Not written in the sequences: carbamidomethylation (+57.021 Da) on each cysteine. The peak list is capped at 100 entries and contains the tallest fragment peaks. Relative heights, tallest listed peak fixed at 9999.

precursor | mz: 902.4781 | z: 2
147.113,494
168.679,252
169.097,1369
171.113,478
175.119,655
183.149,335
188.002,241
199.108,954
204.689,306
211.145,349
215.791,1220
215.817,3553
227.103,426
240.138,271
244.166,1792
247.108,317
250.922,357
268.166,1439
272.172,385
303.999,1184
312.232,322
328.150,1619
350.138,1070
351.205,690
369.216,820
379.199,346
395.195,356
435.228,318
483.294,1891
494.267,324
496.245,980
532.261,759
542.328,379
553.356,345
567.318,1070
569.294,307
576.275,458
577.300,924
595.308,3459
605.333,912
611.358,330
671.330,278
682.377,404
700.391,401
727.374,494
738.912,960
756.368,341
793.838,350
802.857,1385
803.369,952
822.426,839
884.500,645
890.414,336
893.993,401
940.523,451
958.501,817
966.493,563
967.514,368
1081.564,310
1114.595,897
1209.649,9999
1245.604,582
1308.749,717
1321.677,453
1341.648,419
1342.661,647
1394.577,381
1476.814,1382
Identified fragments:
147.113 → y1 +K
244.166 → y2 +P
483.294 → y5 +PAA
611.358 → y6 +Q
940.523 → y9 +SEL
1209.649 → y12 +PTA
605.333 → y12++
1476.814 → y15 +PAV
738.912 → y15++
199.108 → b2 +TP
328.150 → b3 +E
496.245 → b5 +PA
595.308 → b6 +V
1321.677 → b13
369.216 → y4-NH3
577.300 → b6-H2O
171.113 → a2
567.318 → a6
169.097 → internal-PA
227.103 → internal-PE
268.166 → internal-PAV
395.195 → internal-PEPA
494.267 → internal-PEPAV
Possible peptides:
* TPEPAVPTASELQPAAPK 0.99
Precursor error: +0.1 ppm
From protein: Mediator of DNA damage checkpoint protein 1 (MDC1, E1BI26)
Position in protein: 1245-1262
Organism: Bos taurus
Order not fixed by the main ion series: T1-P2, P4-A5, P7-A9, S10-L12, P14-A16

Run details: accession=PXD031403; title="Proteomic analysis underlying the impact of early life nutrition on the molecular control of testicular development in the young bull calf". The sample material stems from Bos taurus. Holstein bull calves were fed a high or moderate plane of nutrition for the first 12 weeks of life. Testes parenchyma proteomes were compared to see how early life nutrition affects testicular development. Conditions of this sample: material: testes parenchyma. Enzymatic digestion was performed using trypsin. Mass spectrometer Q Exactive, fragmentation HCD.